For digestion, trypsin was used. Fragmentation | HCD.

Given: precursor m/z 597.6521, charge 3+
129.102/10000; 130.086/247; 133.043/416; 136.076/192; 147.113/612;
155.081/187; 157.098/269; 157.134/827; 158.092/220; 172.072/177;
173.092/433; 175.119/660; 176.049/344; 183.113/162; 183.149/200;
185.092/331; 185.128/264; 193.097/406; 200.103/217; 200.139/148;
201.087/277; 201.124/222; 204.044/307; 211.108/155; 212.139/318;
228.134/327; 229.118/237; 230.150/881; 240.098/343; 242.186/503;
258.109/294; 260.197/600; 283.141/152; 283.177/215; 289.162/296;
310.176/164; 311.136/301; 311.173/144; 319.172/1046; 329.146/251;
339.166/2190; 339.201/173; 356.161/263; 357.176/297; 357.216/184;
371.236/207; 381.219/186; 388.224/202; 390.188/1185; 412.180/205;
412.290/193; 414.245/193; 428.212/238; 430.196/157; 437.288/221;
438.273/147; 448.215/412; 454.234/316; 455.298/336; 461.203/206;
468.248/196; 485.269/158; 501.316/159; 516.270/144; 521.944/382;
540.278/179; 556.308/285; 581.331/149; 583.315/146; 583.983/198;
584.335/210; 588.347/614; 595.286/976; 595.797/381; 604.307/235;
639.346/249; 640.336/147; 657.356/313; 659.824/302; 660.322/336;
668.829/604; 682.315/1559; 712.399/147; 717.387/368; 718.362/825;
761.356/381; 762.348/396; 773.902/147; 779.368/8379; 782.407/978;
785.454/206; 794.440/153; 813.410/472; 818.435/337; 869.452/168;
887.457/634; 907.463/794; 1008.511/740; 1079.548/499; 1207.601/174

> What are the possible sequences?
[+43.0058]-AIKVEQATKPSFESGR 99%

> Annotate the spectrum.
m/z 779.368: y7
m/z 339.166: int VEQ-H2O
m/z 682.315: y6
m/z 390.188: y7 2+
m/z 319.172: y3
m/z 782.407: y14 2+
m/z 595.286: y5
m/z 230.150: int TK
m/z 718.362: y13 2+
m/z 907.463: y8
m/z 1008.511: y9
m/z 175.119: y1
m/z 668.829: y12 2+
m/z 242.186: int IK
m/z 1079.548: y10
m/z 173.092: int AT
m/z 448.215: y4
m/z 762.348: y7-NH3
m/z 521.944: y14 3+
m/z 761.356: y7-H2O
m/z 595.797: y11-NH3 2+
m/z 240.098: int EQ-H2O
m/z 660.322: y12-H2O 2+ M+1
m/z 455.298: b4
m/z 185.092: int PS
m/z 228.134: b2
m/z 212.139: int TK-H2O
m/z 454.234: y8 2+
m/z 659.824: y12-H2O 2+
m/z 311.136: int EQA-H2O
m/z 357.176: int VEQ
m/z 258.109: int EQ
m/z 157.098: int PS-CO
m/z 329.146: int EQA
m/z 428.212: int VEQA
m/z 229.118: int VE
m/z 604.307: y11 2+
m/z 201.124: int VE-CO
m/z 437.288: b4-H2O
m/z 158.092: y1-NH3
m/z 200.103: int QA
m/z 584.335: b5
m/z 461.203: int PSFE
m/z 155.081: int AT-H2O
m/z 357.216: int KVE
m/z 540.278: y10 2+
m/z 1207.601: y11
m/z 339.201: b3-NH3
m/z 485.269: int KVEQ
m/z 430.196: int EQAT
m/z 211.108: int VE-H2O
m/z 200.139: a2
m/z 773.902: y14-NH3 2+
m/z 712.399: b6
m/z 438.273: b4-NH3